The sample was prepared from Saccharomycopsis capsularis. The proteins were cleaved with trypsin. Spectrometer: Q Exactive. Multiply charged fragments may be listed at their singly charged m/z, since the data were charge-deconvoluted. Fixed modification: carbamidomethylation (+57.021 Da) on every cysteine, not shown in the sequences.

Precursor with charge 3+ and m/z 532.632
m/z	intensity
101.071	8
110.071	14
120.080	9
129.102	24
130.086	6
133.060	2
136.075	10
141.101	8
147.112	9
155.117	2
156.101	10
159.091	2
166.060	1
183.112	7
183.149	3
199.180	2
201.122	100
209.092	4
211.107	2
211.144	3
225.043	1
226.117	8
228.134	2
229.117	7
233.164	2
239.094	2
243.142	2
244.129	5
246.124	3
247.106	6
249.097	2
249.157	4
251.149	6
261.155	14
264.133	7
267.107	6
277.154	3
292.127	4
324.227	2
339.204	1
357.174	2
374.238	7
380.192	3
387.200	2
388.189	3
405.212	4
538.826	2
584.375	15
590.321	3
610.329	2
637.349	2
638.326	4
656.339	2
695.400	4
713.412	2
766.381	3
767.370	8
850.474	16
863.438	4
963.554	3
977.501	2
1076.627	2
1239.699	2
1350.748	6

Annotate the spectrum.
147.11,y(1) +K
261.16,y(2) +N
374.24,y(3) +L
584.38,y(5) +PI
713.41,y(6) +E
850.47,y(7) +H
963.55,y(8) +L
1076.63,y(9) +L
538.83,y(9)++
1239.70,y(10) +Y
229.12,b(2) +DI
357.17,b(3) +Q
129.10,y(1)-H2O
130.09,y(1)-NH3
243.14,y(2)-H2O
244.13,y(2)-NH3
695.40,y(6)-H2O
1350.75,y(11)-NH3
211.11,b(2)-H2O
201.12,a(2)
183.15,int. PI-CO
211.14,int. PI
228.13,int. LN
249.10,int. HE-H2O
249.16,int. YL-CO
251.15,int. LH
264.13,int. QY-CO
267.11,int. HE
277.15,int. YL
292.13,int. QY
324.23,int. PIL
380.19,int. LHE
405.21,int. IQY
101.07,Q immonium
110.07,H immonium
136.08,Y immonium

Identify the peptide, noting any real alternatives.
1) DIQYLLHEPILNK: 99%

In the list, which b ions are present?
b2 and b3.

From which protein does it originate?
Pescadillo homolog (NOP7, A0AAV5QK30, Saccharomycopsis crataegensis), residues 68 to 80.